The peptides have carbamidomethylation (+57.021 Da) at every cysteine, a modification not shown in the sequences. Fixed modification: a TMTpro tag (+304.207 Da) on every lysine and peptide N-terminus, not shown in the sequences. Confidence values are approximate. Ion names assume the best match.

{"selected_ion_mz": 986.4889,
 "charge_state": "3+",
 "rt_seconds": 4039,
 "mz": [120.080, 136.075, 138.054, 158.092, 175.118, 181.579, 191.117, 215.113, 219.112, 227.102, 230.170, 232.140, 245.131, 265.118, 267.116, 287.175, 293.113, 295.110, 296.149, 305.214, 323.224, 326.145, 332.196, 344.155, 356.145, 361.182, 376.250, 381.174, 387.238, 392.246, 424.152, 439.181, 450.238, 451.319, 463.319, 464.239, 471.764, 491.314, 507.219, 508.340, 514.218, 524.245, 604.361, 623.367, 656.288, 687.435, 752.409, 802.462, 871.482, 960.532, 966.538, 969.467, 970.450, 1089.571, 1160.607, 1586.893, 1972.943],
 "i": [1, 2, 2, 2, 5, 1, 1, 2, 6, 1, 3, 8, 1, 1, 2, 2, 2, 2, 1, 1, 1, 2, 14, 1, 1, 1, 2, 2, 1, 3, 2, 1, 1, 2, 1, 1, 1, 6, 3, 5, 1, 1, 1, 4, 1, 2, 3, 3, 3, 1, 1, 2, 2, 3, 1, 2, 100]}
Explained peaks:
m/z 491.314: b(2)
m/z 508.340: y(2)
m/z 623.367: y(3)
m/z 392.246: b(1)
m/z 802.462: b(5)
m/z 1089.571: b(8)
m/z 871.482: b(6)-H2O
m/z 752.409: y(4)
m/z 451.319: y(1)
m/z 687.435: b(4)
m/z 305.214: cleaved tag
m/z 1160.607: b(9)
m/z 960.532: b(7)
m/z 966.538: y(6)
m/z 463.319: a(2)
Likeliest peptide: SVPVDSAEAQSGGM[Oxidation]PEETLEN[Deamidated]GK [0.80]; SVPVDSAEAQSGGMP[Oxidation]EETLEN[Deamidated]GK [0.20]
The doubt is over which residue is modified.
Source protein: ATP-dependent RNA helicase DDX18 (Ddx18, Q8K363)
Position in protein: 60-82
Measured neutral mass: 2956.445 Da

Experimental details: Biological source: Mus musculus. Recorded for this sample: material: chondrocytes; extract: total protein (unenriched); fraction: 10. Proteins were digested with trypsin. Measured on Orbitrap Fusion Lumos.